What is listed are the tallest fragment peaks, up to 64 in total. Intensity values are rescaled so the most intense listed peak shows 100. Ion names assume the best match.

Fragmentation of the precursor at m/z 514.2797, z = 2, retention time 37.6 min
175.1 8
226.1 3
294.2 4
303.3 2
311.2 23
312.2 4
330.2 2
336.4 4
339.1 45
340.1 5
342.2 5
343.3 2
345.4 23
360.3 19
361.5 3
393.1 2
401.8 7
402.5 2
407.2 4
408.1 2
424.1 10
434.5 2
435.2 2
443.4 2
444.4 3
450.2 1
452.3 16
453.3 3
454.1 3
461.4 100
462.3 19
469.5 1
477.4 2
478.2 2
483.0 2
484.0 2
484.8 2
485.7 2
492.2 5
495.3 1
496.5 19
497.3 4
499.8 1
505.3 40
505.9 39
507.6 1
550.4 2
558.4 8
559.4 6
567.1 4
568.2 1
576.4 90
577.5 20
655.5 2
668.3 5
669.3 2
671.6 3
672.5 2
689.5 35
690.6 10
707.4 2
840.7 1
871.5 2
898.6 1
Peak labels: 175.1 y1 | 303.3 y2 | 360.3 y3 | 461.4 y4 | 576.4 y5 | 689.5 y6 | 345.4 y6^2+ | 401.8 y7^2+ | 226.1 b2 | 339.1 b3 | 452.3 b4 | 567.1 b5 | 668.3 b6 | 342.2 y3-H2O | 444.4 y4-NH3 | 558.4 y5-H2O | 311.2 a3 | 505.3 precursor-H2O^2+ | 361.5 y3 13C | 453.3 b4 13C | 462.3 y4 13C | 568.2 b5 13C | 577.5 y5 13C | 669.3 b6 13C | 690.6 y6 13C
Candidate peptides:
  (-17.03)-QNILDTGKR (very strong, 99%)
Theoretical neutral mass: 1026.5458 Da; Precursor error: -0.9 ppm; Intensity explained: 76%; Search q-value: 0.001; Precursor neutral mass: 1026.545 Da

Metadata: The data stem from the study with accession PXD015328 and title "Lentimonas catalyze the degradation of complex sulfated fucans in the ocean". Enzyme used for proteolysis: trypsin. Mass spectrometer: LTQ Orbitrap. Fragmentation method: CID. Expect fragment mass errors of up to 0.5 m/z.